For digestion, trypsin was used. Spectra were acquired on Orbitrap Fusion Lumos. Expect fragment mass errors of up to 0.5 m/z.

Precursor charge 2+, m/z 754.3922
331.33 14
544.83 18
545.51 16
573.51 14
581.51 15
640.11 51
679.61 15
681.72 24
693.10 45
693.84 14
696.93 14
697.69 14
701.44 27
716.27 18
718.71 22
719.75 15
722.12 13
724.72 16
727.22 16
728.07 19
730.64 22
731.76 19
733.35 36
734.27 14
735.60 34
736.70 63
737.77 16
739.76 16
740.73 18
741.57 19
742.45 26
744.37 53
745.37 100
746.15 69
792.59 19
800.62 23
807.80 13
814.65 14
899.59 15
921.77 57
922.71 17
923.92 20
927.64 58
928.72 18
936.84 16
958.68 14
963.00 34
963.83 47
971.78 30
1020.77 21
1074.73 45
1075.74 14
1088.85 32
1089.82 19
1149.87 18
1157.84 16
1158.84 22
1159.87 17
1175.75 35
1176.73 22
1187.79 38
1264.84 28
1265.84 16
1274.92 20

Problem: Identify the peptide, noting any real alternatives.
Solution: NDRGEELLFLSSK
Confidence: confident

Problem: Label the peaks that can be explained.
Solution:
y5: 581.51
y11^2: 640.11
y12^2: 697.69
b6: 701.44
precursor-H2O^2: 745.37
y7: 807.80
b7: 814.65
b8: 927.64
b8 iso1: 928.72
y8: 936.84
b9: 1074.73
b9 iso1: 1075.74
b10: 1187.79
b11: 1274.92

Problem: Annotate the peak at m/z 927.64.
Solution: Peak m/z 927.64 -> b8: the first 8 residues (NDRGEELL), charge 1+.